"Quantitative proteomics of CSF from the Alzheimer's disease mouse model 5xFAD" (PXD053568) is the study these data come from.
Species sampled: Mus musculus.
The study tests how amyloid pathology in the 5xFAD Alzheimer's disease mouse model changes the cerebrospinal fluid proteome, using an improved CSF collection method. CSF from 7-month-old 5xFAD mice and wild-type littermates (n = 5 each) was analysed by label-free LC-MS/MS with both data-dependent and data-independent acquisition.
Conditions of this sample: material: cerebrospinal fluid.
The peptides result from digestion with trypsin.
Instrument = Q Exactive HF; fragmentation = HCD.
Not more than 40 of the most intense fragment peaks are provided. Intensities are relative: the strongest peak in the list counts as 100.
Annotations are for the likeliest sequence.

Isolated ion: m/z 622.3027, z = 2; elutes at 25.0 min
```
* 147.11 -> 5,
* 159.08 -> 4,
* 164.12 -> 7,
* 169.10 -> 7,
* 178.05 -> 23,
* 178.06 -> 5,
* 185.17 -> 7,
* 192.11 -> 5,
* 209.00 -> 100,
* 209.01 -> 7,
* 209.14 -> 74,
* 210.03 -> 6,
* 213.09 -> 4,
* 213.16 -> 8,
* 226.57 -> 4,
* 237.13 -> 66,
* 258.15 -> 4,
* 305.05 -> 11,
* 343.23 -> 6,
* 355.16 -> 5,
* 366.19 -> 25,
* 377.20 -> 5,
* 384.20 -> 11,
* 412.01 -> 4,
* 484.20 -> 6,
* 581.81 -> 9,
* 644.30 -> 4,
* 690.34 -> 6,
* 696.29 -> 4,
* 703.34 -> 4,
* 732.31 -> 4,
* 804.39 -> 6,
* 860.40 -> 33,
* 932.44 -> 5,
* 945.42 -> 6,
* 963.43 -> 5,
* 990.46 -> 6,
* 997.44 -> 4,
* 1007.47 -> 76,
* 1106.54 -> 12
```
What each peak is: 147.11 is y1 +K, 377.20 is y3 +TE, 860.40 is y7, 1007.47 is y8 +F, 1106.54 is y9 +V, 237.13 is b2 +HV, 384.20 is b3 +F, 258.15 is y2-H2O, 366.19 is b3-H2O, 209.14 is a2, 355.16 is int. PEQ, 484.20 is int. PEQE
Proposed peptide: HVFPEQETEK 99%
Modified residues: none
Monoisotopic mass: 1242.5881 Da
Bonds covered: 5 of 9
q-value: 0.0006
From protein: Proline-rich acidic protein 1 (Prap1, Q80XD8)